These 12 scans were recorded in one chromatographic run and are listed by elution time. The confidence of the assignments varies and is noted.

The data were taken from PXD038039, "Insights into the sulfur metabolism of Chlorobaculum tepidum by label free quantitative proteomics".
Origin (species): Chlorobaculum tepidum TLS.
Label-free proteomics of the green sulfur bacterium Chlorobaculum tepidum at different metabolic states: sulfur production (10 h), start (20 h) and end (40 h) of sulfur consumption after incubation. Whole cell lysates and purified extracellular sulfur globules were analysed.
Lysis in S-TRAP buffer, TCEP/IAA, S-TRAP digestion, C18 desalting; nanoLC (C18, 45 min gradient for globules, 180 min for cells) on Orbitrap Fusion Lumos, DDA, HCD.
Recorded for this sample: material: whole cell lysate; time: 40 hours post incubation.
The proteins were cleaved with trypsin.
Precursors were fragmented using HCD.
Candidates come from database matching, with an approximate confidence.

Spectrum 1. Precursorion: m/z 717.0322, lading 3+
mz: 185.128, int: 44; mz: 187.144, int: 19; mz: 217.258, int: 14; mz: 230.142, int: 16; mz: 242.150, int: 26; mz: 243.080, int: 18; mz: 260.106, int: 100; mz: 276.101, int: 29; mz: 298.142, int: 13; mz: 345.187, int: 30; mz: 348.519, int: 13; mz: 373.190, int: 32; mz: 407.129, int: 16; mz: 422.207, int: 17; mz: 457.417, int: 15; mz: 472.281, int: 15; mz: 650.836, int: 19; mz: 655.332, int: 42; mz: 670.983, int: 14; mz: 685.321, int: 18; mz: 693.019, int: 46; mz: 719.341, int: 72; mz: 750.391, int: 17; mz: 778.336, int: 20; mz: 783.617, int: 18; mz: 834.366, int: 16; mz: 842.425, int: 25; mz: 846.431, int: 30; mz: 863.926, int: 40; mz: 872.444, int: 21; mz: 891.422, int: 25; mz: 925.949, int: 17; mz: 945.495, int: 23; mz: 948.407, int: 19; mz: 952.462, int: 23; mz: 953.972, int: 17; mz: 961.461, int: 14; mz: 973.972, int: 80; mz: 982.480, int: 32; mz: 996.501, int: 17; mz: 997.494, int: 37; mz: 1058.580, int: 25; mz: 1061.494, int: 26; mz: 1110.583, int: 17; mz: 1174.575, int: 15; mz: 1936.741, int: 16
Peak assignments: none made
Top candidate: no peptide assigned
Measured neutral mass: 2148.075 Da

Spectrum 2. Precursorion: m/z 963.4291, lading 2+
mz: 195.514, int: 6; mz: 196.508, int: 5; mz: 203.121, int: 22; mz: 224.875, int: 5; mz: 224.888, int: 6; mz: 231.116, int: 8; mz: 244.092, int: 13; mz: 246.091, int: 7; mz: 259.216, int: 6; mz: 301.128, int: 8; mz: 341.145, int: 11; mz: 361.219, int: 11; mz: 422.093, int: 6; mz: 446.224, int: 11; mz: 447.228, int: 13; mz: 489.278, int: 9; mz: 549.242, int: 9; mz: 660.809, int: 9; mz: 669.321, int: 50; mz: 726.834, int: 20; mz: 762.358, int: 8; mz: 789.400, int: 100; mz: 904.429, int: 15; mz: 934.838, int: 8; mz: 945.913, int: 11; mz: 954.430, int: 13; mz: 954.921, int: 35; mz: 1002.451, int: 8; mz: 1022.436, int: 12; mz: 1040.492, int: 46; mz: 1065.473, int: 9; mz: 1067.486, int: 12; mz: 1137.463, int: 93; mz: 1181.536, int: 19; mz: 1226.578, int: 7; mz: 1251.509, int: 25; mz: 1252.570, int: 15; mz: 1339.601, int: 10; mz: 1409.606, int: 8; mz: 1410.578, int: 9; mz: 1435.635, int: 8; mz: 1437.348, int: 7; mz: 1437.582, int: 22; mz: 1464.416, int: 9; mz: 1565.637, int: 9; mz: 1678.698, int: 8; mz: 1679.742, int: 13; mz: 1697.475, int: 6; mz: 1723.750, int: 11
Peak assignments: none made
Top candidate: none found
Measured neutral mass: 1924.844 Da

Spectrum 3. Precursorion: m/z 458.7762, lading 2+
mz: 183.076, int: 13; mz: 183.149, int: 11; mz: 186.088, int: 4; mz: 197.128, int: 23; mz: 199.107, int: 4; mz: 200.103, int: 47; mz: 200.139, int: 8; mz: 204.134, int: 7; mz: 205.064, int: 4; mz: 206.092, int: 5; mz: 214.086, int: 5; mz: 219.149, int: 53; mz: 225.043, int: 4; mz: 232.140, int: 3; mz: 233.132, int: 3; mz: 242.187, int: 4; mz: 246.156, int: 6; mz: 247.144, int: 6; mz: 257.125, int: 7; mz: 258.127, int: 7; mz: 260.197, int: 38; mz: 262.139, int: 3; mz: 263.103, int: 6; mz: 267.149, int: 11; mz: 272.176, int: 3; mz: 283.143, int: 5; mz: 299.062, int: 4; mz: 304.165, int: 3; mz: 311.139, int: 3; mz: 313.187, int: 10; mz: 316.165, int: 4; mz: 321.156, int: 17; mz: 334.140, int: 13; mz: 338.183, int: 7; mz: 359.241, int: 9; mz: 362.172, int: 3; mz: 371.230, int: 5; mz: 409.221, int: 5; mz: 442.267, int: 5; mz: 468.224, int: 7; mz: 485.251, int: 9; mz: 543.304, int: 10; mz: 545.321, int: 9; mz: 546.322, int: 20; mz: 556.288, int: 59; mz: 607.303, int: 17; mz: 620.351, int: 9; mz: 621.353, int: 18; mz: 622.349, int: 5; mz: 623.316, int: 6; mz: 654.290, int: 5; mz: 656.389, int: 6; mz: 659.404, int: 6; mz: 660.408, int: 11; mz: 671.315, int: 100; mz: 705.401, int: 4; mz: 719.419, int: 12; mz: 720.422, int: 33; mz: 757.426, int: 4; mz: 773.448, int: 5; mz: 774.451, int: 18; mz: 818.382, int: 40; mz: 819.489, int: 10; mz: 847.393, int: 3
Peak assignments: none made
Top candidate: no confident match
Measured neutral mass: 915.538 Da

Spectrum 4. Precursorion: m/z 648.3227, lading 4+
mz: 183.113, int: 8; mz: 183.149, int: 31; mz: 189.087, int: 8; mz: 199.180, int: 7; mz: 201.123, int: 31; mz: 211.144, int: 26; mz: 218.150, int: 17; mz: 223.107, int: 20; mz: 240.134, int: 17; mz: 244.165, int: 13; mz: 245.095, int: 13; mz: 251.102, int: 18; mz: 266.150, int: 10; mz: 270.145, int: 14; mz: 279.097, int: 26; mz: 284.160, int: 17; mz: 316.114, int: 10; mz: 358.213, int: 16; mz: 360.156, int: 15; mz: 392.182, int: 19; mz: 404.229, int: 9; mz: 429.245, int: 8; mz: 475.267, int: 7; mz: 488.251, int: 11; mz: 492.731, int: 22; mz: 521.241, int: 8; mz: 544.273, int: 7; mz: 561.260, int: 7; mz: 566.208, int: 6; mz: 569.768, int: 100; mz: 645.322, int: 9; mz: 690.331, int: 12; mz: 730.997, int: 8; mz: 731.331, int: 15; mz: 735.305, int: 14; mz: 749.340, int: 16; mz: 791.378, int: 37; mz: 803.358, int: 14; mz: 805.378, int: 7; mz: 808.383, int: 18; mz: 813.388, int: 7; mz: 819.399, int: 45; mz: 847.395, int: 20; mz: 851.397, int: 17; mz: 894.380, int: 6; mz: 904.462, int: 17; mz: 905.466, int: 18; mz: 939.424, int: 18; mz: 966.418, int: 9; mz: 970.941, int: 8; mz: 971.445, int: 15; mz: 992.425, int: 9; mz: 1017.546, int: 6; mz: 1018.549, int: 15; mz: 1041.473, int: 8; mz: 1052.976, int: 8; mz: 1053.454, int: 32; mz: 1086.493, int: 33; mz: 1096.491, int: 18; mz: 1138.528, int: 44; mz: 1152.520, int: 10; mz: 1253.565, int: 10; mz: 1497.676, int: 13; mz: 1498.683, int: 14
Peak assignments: none made
Top candidate: no reliable match
Measured neutral mass: 2589.262 Da
A peptide near this m/z would explain some peaks: LSTVSYGEEKPFDPGHNEEAWAK, charge 4, m/z 648.56; its peaks: b2 201.123, y2 218.150, y3 404.229, y4 475.267, y7 847.395, y9 1041.473, y10 1138.528, y13 1497.676

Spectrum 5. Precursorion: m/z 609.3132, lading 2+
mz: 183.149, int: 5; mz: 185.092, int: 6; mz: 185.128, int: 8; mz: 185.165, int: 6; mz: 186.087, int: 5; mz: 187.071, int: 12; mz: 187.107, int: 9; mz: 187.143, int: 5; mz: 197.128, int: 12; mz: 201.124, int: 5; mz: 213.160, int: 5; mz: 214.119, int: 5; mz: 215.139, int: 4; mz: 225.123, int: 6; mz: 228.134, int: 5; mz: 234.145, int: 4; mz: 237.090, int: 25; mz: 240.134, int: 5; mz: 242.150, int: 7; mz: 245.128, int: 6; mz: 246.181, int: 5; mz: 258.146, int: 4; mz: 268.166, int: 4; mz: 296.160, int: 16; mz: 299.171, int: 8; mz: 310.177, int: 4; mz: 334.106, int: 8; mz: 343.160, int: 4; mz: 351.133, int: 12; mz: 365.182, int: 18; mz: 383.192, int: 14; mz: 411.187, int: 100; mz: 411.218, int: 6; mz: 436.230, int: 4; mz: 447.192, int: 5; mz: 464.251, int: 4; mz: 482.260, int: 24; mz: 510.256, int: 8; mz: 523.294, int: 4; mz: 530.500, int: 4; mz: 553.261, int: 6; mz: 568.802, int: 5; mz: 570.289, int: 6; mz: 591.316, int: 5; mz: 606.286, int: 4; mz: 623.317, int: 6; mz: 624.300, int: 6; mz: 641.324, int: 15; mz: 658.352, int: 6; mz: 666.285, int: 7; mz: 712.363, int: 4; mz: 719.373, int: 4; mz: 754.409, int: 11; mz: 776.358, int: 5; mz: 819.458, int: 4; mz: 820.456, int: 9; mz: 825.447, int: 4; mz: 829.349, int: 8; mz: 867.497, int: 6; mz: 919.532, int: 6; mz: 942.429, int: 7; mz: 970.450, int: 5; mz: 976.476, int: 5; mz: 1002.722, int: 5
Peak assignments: none made
Top candidate: no reliable match
Measured neutral mass: 1216.612 Da

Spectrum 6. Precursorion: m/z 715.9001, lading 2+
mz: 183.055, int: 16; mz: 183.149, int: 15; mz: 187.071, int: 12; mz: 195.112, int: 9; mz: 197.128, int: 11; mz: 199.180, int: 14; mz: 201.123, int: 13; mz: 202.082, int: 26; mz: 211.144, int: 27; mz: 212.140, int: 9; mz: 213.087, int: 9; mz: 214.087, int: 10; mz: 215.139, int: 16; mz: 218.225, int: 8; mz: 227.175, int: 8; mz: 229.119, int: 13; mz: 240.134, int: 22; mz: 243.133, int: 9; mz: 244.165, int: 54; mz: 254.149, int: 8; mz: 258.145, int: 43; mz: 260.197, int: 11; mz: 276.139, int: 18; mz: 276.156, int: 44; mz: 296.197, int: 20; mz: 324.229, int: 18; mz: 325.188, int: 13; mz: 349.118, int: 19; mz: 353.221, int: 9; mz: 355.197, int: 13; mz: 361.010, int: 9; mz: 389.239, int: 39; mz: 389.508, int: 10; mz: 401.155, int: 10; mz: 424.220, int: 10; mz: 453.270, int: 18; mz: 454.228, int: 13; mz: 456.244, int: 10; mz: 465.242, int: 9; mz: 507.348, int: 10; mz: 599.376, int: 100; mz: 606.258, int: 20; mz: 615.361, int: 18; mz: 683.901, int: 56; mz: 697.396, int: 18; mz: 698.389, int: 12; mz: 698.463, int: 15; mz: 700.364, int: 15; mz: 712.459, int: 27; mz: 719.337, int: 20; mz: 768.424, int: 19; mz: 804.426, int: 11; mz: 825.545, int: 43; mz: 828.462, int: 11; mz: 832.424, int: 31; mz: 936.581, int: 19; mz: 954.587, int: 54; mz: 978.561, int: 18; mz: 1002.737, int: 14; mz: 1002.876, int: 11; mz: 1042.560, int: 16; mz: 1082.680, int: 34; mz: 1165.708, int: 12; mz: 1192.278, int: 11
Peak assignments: none made
Top candidate: no confident match
Measured neutral mass: 1429.786 Da

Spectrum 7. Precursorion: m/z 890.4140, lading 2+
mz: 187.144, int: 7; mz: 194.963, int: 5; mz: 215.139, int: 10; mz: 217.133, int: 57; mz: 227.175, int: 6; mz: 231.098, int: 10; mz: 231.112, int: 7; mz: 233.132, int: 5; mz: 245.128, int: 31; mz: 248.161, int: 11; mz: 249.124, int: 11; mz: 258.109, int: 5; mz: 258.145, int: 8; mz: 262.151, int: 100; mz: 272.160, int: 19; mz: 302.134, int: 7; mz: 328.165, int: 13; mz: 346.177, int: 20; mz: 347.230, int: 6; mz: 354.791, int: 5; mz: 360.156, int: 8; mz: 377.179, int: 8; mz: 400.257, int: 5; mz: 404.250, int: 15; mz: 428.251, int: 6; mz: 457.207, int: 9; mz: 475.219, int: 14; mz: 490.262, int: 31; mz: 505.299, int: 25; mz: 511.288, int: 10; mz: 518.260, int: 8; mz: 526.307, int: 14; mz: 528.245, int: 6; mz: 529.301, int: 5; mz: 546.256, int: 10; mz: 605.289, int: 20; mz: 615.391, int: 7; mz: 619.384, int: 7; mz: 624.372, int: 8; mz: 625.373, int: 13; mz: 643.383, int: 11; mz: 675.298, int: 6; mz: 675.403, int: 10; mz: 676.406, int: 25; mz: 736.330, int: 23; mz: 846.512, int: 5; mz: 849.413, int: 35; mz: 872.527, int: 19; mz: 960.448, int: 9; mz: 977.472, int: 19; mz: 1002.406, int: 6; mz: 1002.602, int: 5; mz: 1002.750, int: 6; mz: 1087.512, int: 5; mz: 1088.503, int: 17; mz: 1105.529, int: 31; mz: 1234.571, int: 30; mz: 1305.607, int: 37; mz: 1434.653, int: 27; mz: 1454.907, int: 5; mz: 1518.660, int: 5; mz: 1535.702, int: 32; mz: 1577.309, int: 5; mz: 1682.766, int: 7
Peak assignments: none made
Top candidate: unidentified
Measured neutral mass: 1778.813 Da

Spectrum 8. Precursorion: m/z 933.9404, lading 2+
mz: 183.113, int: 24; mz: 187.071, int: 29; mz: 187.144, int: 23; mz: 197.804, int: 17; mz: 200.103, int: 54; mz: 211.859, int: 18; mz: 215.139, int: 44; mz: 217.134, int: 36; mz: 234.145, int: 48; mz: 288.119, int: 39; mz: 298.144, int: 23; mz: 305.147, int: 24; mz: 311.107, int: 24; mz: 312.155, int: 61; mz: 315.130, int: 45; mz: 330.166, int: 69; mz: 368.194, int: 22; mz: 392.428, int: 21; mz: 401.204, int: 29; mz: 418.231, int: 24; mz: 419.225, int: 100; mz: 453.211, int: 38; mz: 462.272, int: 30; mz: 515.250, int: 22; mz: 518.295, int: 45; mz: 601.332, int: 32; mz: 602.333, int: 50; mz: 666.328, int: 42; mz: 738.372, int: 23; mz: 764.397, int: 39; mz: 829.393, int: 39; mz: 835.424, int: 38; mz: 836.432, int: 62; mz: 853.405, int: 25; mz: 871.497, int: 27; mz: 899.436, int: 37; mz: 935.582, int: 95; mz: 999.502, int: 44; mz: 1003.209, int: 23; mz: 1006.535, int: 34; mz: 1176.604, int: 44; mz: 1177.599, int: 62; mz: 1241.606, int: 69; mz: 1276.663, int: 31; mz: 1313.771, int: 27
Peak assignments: none made
Top candidate: unidentified
Measured neutral mass: 1865.866 Da

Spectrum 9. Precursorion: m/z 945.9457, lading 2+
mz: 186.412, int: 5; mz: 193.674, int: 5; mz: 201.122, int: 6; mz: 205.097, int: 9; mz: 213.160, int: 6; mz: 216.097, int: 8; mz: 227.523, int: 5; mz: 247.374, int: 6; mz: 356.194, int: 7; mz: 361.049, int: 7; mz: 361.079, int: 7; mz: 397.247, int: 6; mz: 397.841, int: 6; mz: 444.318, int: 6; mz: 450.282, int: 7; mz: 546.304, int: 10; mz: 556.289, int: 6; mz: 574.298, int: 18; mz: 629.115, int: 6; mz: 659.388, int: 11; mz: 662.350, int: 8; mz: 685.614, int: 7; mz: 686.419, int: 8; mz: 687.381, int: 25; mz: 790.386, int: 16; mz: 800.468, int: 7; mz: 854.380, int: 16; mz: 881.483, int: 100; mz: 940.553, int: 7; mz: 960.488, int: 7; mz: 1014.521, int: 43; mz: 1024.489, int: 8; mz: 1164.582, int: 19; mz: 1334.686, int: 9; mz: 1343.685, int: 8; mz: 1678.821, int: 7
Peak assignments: none made
Top candidate: unidentified
Measured neutral mass: 1889.877 Da

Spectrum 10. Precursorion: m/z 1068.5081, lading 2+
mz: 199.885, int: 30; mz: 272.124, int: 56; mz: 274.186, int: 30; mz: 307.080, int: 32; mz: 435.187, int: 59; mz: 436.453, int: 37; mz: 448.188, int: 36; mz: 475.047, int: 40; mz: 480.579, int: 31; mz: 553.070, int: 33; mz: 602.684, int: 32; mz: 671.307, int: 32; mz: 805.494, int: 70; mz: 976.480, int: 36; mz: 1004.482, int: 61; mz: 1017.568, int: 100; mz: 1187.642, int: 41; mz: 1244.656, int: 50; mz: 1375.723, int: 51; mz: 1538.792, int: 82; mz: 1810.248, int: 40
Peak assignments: none made
Top candidate: no peptide assigned
Measured neutral mass: 2135.002 Da

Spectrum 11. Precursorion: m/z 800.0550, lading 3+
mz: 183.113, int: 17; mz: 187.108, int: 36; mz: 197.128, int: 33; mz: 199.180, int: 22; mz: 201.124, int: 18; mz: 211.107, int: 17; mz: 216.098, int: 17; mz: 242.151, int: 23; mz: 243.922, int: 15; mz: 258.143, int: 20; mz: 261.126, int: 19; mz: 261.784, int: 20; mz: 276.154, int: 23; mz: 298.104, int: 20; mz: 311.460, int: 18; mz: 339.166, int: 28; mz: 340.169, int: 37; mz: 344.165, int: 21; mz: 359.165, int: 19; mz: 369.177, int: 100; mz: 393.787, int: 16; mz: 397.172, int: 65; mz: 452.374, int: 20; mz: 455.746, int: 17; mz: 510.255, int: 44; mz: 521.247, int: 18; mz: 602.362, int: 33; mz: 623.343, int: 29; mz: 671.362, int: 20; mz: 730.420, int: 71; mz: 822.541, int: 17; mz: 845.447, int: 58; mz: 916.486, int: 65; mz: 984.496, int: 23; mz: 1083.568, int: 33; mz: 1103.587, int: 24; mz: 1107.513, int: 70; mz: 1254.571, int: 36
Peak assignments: none made
Top candidate: no peptide assigned
Measured neutral mass: 2397.143 Da
A peptide near this m/z would explain some peaks: GALSQALVDEVIVSVADGAVTVQR, charge 3, m/z 799.77; its peaks: b3 242.151, y5 602.362, y7 730.420, y8 845.447, y9 916.486, b10 984.496, b11 1083.568

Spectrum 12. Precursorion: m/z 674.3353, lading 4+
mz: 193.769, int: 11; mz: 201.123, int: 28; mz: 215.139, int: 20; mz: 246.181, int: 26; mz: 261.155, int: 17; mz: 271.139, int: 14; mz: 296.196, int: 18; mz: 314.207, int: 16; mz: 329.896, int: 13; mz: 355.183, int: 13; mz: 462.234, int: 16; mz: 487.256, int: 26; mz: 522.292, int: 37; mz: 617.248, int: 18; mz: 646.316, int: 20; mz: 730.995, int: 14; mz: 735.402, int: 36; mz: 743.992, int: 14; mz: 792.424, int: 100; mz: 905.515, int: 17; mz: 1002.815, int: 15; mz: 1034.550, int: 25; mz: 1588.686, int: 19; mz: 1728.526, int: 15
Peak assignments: none made
Top candidate: unknown
Measured neutral mass: 2693.312 Da